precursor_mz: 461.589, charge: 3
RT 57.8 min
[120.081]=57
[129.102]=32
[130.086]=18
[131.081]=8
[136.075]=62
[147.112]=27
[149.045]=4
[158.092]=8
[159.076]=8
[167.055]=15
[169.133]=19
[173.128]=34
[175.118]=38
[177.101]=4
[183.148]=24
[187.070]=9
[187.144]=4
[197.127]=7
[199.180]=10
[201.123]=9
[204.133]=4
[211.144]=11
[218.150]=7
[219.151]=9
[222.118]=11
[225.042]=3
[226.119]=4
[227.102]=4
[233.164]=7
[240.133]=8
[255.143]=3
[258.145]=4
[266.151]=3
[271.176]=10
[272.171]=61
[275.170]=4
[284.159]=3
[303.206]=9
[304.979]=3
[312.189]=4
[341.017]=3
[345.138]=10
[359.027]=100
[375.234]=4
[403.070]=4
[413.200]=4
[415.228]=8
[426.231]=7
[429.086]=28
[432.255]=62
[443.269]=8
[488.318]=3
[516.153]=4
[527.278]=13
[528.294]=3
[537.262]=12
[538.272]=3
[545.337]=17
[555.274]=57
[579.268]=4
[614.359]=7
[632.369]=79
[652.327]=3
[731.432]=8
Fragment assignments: y1 175.118, y3 375.234, y4 432.255, y5 545.337, y6 632.369, y7 731.432, b2 211.144, b3 312.189, b5 426.231, b6 555.274, b7 652.327, y1-NH3 158.092, y2-NH3 271.176, y4-NH3 415.228, y6-H2O 614.359, y11-H2O^2 527.278, b6-H2O 537.262, a2 183.148, int. SLG-H2O 240.133, int. SLG 258.145, int. PVS-H2O 266.151, int. PVS 284.159, int. TGGE 345.138, int. EPVS 413.200
Rank 1: PLTGGEPVSLGSLR 0.99
Elemental formula: C60H103N17O20 | Calculated monoisotopic mass: 1381.7565 Da | Share of listed intensity explained: 40% | Cleavages seen: 10 of 13 | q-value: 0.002 | Taxon: Mus musculus | Observed mass: 1381.745 Da | Residues whose order the peaks leave open: P1-L2, S12-L13

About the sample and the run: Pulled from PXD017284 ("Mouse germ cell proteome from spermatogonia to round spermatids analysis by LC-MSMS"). The sample was prepared from Mus musculus. The sample: material: male germ cells; fraction: fraction 4. Proteins were cut into peptides with trypsin. Acquisition: HCD on Q Exactive HF.